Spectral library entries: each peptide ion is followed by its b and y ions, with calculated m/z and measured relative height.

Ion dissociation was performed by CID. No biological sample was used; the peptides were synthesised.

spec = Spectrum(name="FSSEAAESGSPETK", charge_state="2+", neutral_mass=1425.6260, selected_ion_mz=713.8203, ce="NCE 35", mz=[1280.528,1279.565,1192.533,1179.480,1105.501,1050.438,976.458,953.385,905.421,866.353,834.384,809.331,722.299,705.341,640.286,618.309,596.770,593.257,561.288,553.254,522.219,474.256,453.214,451.182,377.203,353.174,322.140,248.160,235.108], intensity=[80,19,151,103,90,8,403,466,687,138,674,160,120,663,16,606,57,138,332,6,125,999,10,62,21,3,9,112,32], label=["b13","y13","y12","b12","y11","b11","y10","b10","y9","b9","y8","b8","b7","y7","y13^2","y6","y12^2","b6","y5","y11^2","b5","y4","y9^2","b4","y3","y7^2","b3","y2","b2"])

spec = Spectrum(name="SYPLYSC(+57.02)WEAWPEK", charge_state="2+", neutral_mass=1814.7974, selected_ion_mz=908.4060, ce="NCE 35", mz=[1669.699,1565.709,1540.657,1468.657,1443.604,1355.573,1257.525,1192.509,1186.487,1105.477,1057.445,945.446,871.365,864.890,759.367,734.832,711.335,678.290,630.325,624.303,559.287,553.242,473.227,461.239,373.208,348.155,276.155], intensity=[29,107,8,34,568,318,207,596,68,183,43,129,42,40,109,7,55,19,186,126,438,2,3,77,999,44,14], label=["b13","y12","b12","y11","b11","y10","b10","y9","b9","y8","b8","y7","b7","y13^2","y6","y11^2","b6","y10^2","y5","b5","y4","y8^2","y7^2","b4","y3","b3","y2"])

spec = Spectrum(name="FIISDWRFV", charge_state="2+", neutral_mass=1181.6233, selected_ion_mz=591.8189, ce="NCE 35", mz=[1065.552,1035.562,922.478,918.483,809.394,762.382,722.362,607.335,576.303,533.279,518.285,461.743,461.276,459.745,421.256,405.201,374.244,361.685,304.171,265.155,261.160], intensity=[23,9,999,126,626,31,173,224,120,216,12,216,216,45,64,1,138,2,2,69,463], label=["b8","y8","y7","b7","y6","b6","y5","y4","b5","b8^2","y8^2","y7^2","b4","b7^2","y3","y6^2","b3","y5^2","y4^2","y2","b2"])

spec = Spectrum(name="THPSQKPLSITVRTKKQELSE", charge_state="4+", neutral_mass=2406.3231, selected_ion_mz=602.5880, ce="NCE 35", mz=[1728.985,1318.733,1118.616,1036.589,993.073,976.521,966.063,962.515,929.044,889.489,864.996,861.468,837.986,816.470,776.405,773.939,769.432,759.928,733.373,716.412,687.392,679.352,662.385,659.870,644.378,619.698,609.346,559.812,558.993,551.257,545.306,516.295,488.764,482.612,481.761,477.944,477.219,445.248,440.249,431.237,430.579,423.199,388.706,373.544,363.873,348.177,340.180,336.167,326.179,297.168,287.827,276.132,239.114,235.092,227.122,212.103], intensity=[1,2,4,32,50,2,3,16,122,1,999,4,19,128,6,5,20,287,32,73,36,132,34,79,15,21,10,42,34,58,41,6,11,12,8,4,15,26,7,8,1,24,6,3,1,11,23,13,3,1,1,3,884,30,3,9], label=["y15","y11","y9","y18^2","y17^2","b9","b17^2","y8","y16^2","b8","y15^2","y7","b15^2","y14^2","b7","b14^2","y20^3","y13^2","y6","y12^2","b18^3","b6","y17^3","y11^2","b17^3","y16^3","y10^2","y9^2","b15^3","b5","b10^2","b14^3","b9^2","b13^3","y8^2","y12^3","y4","b8^2","y11^3","y7^2","b12^3","b4","b7^2","y9^3","b10^3","y3","b6^2","b3","b9^3","b8^3","y7^3","b5^2","b2","y2","b6^3","b4^2"])

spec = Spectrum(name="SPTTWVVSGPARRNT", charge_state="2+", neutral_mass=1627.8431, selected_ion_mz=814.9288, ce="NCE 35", mz=[1444.766,1395.749,1343.718,1242.670,1239.648,1083.547,1056.591,1012.510,957.522,915.457,858.454,858.436,771.422,771.413,771.404,755.400,722.886,714.401,698.378,672.363,672.335,621.839,620.328,617.348,573.267,546.311,479.265,390.210,387.187,386.215,286.140,234.108], intensity=[9,2,2,38,70,4,36,18,65,41,84,84,271,271,271,999,151,80,382,198,198,80,29,10,80,24,11,58,37,10,30,4], label=["y13","b13","y12","y11","b12","b11","y10","b10","y9","b9","y8","b8","y7","y14^2","b7","b14^2","y13^2","y6","b13^2","y12^2","b6","y11^2","b12^2","y5","b5","y4","y9^2","y3","b4","y7^2","b3","y2"])

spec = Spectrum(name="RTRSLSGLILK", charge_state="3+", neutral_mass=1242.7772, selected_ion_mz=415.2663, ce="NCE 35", mz=[984.595,871.511,830.535,758.427,743.503,701.405,630.419,614.373,549.343,544.345,543.386,492.801,486.365,436.259,415.771,379.717,373.281,372.255,351.206,315.713,272.197,260.197,258.156,251.148,207.632,187.144,147.113], intensity=[1,4,4,2,5,5,24,12,999,18,18,648,14,137,2,27,17,8,13,2,3,51,4,7,14,5,90], label=["b9","b8","y8","b7","y7","b6","y6","b5","b10^2","y10^2","y5","b9^2","y4","b8^2","y8^2","b7^2","y3","y7^2","b6^2","y6^2","y5^2","y2","b2","b4^2","b3^2","y3^2","y1"])

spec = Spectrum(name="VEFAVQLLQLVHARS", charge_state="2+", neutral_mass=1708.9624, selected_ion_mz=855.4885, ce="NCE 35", mz=[1481.859,1448.826,1377.789,1334.790,1263.753,1240.730,1164.685,1141.662,1036.626,1028.578,923.542,900.519,810.458,805.954,802.967,787.435,741.433,724.917,689.398,682.399,674.351,667.899,632.380,569.315,546.292,518.817,470.247,462.275,447.224,405.733,376.187,333.188,262.151], intensity=[29,136,232,52,195,229,617,326,472,162,644,199,799,127,999,213,733,79,88,498,111,275,169,521,160,6,841,37,186,7,76,171,46], label=["y13","b13","b12","y12","y11","b11","y10","b10","y9","b9","y8","b8","y7","y14^2","b14^2","b7","y13^2","b13^2","b12^2","y6","b6","y12^2","y11^2","y5","b5","y9^2","y4","y8^2","b4","y7^2","b3","y3","y2"])

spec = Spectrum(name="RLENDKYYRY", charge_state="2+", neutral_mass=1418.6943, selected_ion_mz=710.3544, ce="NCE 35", mz=[1263.600,1238.628,1150.516,1082.526,1021.474,919.463,907.431,792.404,756.400,664.309,632.304,628.305,619.817,575.762,541.767,513.278,511.241,501.246,460.235,454.219,399.235,396.706,378.704,338.182,270.192], intensity=[28,1,18,29,53,21,16,504,29,26,13,999,343,5,12,21,2,15,6,1,44,1,1,10,10], label=["y9","b9","y8","b8","y7","b7","y6","y5","b6","y4","y9^2","b5","b9^2","y8^2","b8^2","b4","y7^2","y3","b7^2","y6^2","b3","y5^2","b6^2","y2","b2"])

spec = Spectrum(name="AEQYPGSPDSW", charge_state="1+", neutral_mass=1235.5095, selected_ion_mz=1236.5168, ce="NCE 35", mz=[1165.480,1036.437,1032.427,945.395,908.378,830.368,745.315,733.315,648.262,646.283,591.241,589.262,504.209,492.209,407.156], intensity=[2,73,97,26,246,3,999,195,2,6,28,6,75,12,1], label=["y10","y9","b10","b9","y8","b8","y7","b7","y6","b6","y5","b5","y4","b4","y3"])

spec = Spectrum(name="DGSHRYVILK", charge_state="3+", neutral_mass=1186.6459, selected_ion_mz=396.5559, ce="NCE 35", mz=[928.573,928.464,815.379,791.514,716.311,635.413,553.248,536.817,521.277,508.306,472.349,464.790,464.735,408.193,397.147,396.261,373.281,358.659,318.210,277.128,260.197,260.088,236.678,199.077,187.144,173.056,147.113], intensity=[50,50,37,2,12,58,16,260,376,544,81,548,548,246,1,11,114,999,22,44,59,59,7,23,12,37,110], label=["y7","b8","b7","y6","b6","y5","b5","y9^2","b9^2","y8^2","y4","y7^2","b8^2","b7^2","b4","y6^2","y3","b6^2","y5^2","b5^2","y2","b3","y4^2","b4^2","y3^2","b2","y1"])

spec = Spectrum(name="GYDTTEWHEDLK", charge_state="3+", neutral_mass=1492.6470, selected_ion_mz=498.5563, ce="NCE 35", mz=[990.395,956.447,853.336,827.405,718.820,674.278,667.257,641.325,637.288,617.736,579.775,538.214,529.251,504.266,478.727,437.167,414.206,375.224,336.119,321.166,260.197,221.092,147.113], intensity=[1,1,3,4,5,5,10,4,999,61,155,15,72,4,23,24,30,26,57,2,96,150,10], label=["b8","y7","b7","y6","y11^2","b11^2","b6","y5","y10^2","b10^2","y9^2","b5","y8^2","y4","y7^2","b4","y6^2","y3","b3","y5^2","y2","b2","y1"])

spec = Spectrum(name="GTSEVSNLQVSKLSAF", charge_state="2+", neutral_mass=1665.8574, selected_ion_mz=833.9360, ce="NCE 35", mz=[1508.796,1501.786,1430.749,1421.763,1343.717,1292.721,1230.632,1193.652,1106.620,1102.537,1015.505,992.578,916.437,879.493,805.425,788.378,754.901,715.878,711.385,675.294,672.362,652.366,646.864,615.820,597.330,565.334,561.251,553.814,474.219,440.250,437.239,375.151,324.155,246.108,237.123], intensity=[4,16,225,7,723,90,609,418,159,259,434,176,174,324,50,165,77,999,79,74,210,914,42,49,56,403,58,5,93,8,237,28,113,3,32], label=["y14","b15","b14","y13","b13","y12","b12","y11","y10","b11","b10","y9","b9","y8","y15^2","b8","y14^2","b14^2","y13^2","b7","b13^2","y6","y12^2","b12^2","y11^2","y5","b6","y10^2","b5","y8^2","y4","b4","y3","b3","y2"])